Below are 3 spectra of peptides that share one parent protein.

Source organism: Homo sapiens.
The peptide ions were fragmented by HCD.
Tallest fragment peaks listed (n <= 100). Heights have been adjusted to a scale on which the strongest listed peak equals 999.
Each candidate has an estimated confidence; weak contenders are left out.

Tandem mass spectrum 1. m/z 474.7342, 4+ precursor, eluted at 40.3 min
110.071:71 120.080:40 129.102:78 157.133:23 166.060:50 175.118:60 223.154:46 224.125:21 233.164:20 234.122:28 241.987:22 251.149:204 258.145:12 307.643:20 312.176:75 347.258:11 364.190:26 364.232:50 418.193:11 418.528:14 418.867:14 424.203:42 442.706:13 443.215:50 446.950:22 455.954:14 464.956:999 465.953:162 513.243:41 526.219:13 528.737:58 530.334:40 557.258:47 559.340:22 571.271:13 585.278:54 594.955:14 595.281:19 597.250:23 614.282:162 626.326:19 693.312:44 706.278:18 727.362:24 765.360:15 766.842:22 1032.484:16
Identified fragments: 175.118 -> y1+; 312.176 -> y2+; 443.215 -> y3+; 557.258 -> y4+; 614.282 -> y5+; 307.643 -> y5++; 727.362 -> y6+; 364.190 -> y6++; 571.271 -> y10++; 424.203 -> y11+++; 693.312 -> y12++; 766.842 -> y13++; 251.149 -> b2+; 364.232 -> b3+; 626.326 -> b5+; 585.278 -> b10++; 597.250 -> y5-NH3+; 223.154 -> a2+; 513.243 -> int. HLFD; 110.071 -> imm. H; 120.080 -> imm. F
Peptide matches:
* IHLFDEKGNDLGNMHR | firm, 99%

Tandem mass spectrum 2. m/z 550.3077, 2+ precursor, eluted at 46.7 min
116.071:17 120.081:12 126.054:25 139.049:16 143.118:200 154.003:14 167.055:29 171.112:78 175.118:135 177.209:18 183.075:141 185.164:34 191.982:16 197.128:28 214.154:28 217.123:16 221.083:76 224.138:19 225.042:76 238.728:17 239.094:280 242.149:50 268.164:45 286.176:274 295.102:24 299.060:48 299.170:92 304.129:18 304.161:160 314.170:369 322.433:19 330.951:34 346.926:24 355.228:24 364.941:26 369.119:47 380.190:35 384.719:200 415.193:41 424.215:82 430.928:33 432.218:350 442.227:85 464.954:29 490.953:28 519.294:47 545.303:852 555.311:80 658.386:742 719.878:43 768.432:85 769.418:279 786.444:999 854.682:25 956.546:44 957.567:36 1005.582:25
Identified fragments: 175.118 -> y1+; 304.161 -> y2+; 432.218 -> y3+; 545.303 -> y4+; 658.386 -> y5+; 786.444 -> y6+; 956.546 -> y8+; 314.170 -> b3+; 442.227 -> b4+; 555.311 -> b5+; 415.193 -> y3-NH3+; 768.432 -> y6-H2O+; 769.418 -> y6-NH3+; 384.719 -> y6-H2O++; 183.075 -> b2-H2O+; 424.215 -> b4-H2O+; 116.071 -> a1+; 286.176 -> a3+; 143.118 -> int. GL-CO; 171.112 -> int. GL; 214.154 -> int. LQ-CO; 242.149 -> int. LQ; 299.170 -> int. GLQ
Peptide matches:
* (+42.01)-TGLQILQER | firm, 99%

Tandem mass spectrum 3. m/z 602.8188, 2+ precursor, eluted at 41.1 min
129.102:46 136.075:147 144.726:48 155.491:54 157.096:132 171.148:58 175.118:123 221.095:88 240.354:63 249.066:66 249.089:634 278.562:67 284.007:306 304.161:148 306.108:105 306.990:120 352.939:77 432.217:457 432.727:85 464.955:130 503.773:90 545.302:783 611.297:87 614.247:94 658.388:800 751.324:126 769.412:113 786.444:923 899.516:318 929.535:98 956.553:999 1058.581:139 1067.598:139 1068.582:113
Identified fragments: 175.118 -> y1+; 304.161 -> y2+; 432.217 -> y3+; 545.302 -> y4+; 658.388 -> y5+; 786.444 -> y6+; 899.516 -> y7+; 956.553 -> y8+; 249.089 -> b2+; 306.108 -> b3+; 769.412 -> y6-NH3+; 221.095 -> a2+
Peptide matches:
* M(+15.99)TGLQILQER | firm, 99%

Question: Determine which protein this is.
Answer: Translation initiation factor IF-3, mitochondrial (MTIF3, Q9H2K0).

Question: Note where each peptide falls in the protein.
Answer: IHLFDEKGNDLGNMHR (87-102), MTGLQILQER (131-140), TGLQILQER (132-140).

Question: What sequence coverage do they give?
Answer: 9%, that is 26 of 278 residues.